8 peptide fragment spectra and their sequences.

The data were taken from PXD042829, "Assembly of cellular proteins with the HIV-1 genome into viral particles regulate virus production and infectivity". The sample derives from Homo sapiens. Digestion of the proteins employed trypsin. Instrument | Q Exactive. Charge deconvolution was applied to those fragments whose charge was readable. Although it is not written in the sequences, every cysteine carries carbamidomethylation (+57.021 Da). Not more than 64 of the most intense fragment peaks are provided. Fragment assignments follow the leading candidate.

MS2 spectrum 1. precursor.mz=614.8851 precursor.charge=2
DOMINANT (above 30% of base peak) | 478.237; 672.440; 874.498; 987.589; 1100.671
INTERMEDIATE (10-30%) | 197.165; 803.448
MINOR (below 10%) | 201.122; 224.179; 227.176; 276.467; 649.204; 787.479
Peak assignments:
y_8 874.498
y_9 +L 987.589
y_10 +L 1100.671
b_2-H2O 224.179
int LL 227.176
Leading candidate: KLLTKQAGEIK
P(correct): 90%
Runners-up: none in contention
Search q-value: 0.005
Observed mass: 1227.756 Da

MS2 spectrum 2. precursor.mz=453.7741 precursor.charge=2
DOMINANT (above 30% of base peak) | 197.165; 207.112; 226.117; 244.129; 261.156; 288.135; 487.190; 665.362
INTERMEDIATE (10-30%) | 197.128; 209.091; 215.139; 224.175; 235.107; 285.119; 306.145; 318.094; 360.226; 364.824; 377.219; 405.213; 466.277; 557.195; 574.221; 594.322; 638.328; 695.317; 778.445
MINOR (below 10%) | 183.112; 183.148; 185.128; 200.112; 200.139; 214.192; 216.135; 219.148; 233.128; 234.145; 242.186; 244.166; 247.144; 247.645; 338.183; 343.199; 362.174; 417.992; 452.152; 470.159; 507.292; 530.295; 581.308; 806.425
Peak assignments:
y_2 +NK 261.156
y_3 +V 360.226
y_4 +F 507.292
y_5 +S 594.322
y_6 +A 665.362
y_7 +I 778.445
b_2 +KI 242.186
y_2-NH3 244.129
y_3-NH3 343.199
b_2-H2O 224.175
b_5-NH3 530.295
a_2 214.192
int ASF-H2O 288.135
int ASF 306.145
int ASFV 405.213
Leading candidate: KIASFVNK
P(correct): 99%
Runners-up: none in contention
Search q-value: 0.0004
Observed mass: 905.534 Da

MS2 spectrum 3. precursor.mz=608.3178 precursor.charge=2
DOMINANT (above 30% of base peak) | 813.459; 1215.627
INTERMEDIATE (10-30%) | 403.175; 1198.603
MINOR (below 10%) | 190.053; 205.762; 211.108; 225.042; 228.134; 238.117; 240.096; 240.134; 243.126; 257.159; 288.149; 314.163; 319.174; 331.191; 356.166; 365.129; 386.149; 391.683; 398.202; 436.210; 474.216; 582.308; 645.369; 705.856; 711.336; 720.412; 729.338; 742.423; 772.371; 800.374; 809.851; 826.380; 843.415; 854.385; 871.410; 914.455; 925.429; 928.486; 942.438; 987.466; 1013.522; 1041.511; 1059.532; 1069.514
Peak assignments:
y_7 645.369
y_8 +P 742.423
y_9 +A 813.459
y_10 +D 928.486
y_11 +M 1059.532
b_2 +RM 288.149
b_3 +D 403.175
b_4 +A 474.216
b_7 +PAS 729.338
b_8 +A 800.374
b_9 +A 871.410
b_9++ 436.210
b_10 +A 942.438
b_11 +V 1041.511
y_2-NH3 257.159
b_3-NH3 386.149
b_7-H2O 711.336
b_7-H2O++ 356.166
b_8-H2O++ 391.683
b_9-NH3 854.385
b_10-NH3 925.429
a_9 843.415
a_10 914.455
a_11 1013.522
parent 1215.627
int APA 240.134
int PASAA 398.202
Leading candidate: RMDAPASAAAVR
P(correct): 99%
Runners-up: none in contention
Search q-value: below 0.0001
Observed mass: 1214.621 Da

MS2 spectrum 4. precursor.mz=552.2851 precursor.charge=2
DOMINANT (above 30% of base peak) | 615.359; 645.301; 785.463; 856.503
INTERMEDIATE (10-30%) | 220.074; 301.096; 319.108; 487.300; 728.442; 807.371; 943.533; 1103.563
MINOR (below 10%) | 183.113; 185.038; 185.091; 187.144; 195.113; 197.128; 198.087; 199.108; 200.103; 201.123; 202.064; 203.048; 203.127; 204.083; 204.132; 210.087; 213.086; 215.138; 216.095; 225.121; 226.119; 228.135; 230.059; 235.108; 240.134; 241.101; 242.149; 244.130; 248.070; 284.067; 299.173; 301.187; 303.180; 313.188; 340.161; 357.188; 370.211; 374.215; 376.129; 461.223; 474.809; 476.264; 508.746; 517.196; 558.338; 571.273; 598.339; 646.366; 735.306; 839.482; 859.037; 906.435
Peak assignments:
y_2 +QR 303.180
y_3 +A 374.215
y_4 +L 487.300
y_5 +A 558.338
y_6 +G 615.359
y_7 +L 728.442
y_8 +G 785.463
y_9 +A 856.503
y_10 +S 943.533
b_2 +CS 248.070
b_3 +A 319.108
b_4 +G 376.129
y_3-NH3 357.188
y_9-NH3 839.482
b_2-H2O 230.059
b_3-H2O 301.096
a_2 220.074
parent 1103.563
int AQ 200.103
int GLG 228.135
int AGL 242.149
int AGLG 299.173
int LAQ 313.188
Leading candidate: CSAGLGALAQR
P(correct): 90%
Runners-up: none in contention
Observed mass: 1102.556 Da

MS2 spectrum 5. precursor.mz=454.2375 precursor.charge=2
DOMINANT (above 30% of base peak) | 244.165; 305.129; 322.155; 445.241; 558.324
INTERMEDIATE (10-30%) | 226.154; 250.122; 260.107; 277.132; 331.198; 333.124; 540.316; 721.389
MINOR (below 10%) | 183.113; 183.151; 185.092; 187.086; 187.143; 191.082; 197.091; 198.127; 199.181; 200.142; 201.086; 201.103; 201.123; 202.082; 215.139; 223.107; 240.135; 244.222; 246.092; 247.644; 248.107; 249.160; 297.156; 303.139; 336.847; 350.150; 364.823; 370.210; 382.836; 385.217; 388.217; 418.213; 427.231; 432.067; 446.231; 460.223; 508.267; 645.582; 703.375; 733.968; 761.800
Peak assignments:
y_2 +PK 244.165
y_3 +S 331.198
y_4 +G 388.217
y_5 +G 445.241
y_6 +L 558.324
y_7 +Y 721.389
b_2 +WY 350.150
y_2-H2O 226.154
y_4-H2O 370.210
y_5-H2O 427.231
y_6-H2O 540.316
y_7-H2O 703.375
a_2 322.155
int SP 185.092
int GGS 202.082
Leading candidate: WYLGGSPK
P(correct): 99%
Runners-up: none in contention
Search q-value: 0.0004
Observed mass: 906.460 Da

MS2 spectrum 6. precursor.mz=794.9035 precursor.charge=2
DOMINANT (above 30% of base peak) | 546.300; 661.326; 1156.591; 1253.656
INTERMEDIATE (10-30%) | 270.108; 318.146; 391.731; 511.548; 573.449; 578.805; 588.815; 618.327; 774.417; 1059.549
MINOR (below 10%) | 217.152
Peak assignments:
y_6 546.300
y_7 +D 661.326
y_8 +L 774.417
y_11 +GDL 1059.549
y_12 +P 1156.591
y_12++ 578.805
y_13 +P 1253.656
y_13-H2O++ 618.327
b_3-H2O 318.146
int PGD 270.108
Leading candidate: FSTPPGDLLDGGLSGR
P(correct): 90%
Runners-up: none in contention
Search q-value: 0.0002
Observed mass: 1587.792 Da

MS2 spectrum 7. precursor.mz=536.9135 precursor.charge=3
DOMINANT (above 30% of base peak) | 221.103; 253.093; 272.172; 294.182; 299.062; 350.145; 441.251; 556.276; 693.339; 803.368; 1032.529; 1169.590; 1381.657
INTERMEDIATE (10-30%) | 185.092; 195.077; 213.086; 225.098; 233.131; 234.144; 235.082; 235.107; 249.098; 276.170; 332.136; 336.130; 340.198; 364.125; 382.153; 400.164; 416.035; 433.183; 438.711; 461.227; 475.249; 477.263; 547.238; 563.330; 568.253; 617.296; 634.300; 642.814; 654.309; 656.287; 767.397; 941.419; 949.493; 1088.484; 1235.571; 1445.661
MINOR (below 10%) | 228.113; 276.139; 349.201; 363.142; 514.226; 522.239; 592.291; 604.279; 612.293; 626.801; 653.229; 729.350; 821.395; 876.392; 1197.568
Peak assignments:
y_2 +FK 294.182
y_3 +F 441.251
y_4 +D 556.276
y_5 +H 693.339
y_6 +Q 821.395
y_7 +K 949.493
y_7++ 475.249
y_9++ +HM[Oxidation] 617.296
y_11 +PD 1445.661
y_2-H2O 276.170
y_8-CH4SO 1032.529
y_9-CH4SO 1169.590
a_2 233.131
int PDH 350.145
int HDF 400.164
Leading candidate: YPDHM[Oxidation]KQHDFFK
P(correct): 99%
Runners-up: none in contention
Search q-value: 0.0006
Observed mass: 1607.719 Da

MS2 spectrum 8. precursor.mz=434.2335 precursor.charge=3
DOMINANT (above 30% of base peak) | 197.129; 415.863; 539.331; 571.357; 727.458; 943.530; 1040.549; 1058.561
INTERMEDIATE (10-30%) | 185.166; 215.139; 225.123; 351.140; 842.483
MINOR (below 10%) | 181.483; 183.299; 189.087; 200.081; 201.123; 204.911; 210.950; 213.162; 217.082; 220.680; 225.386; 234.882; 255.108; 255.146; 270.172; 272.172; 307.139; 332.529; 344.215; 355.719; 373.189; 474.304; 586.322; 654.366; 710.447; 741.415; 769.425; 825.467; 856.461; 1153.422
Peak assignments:
y_4 474.304
y_5 +P 571.357
y_6 +R 727.458
y_7 +D 842.483
y_8 +T 943.530
y_9 +D 1058.561
y_10++ +L 586.322
y_6-NH3++ 355.719
y_7-NH3 825.467
y_9-H2O 1040.549
b_2-H2O 225.123
a_2 215.139
int LV-CO 185.166
int DT-CO 189.087
int SL 201.123
int LV 213.162
int DT 217.082
Leading candidate: ELDTDRPSLVR
P(correct): 99%
Runners-up: none in contention
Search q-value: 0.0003
Observed mass: 1299.679 Da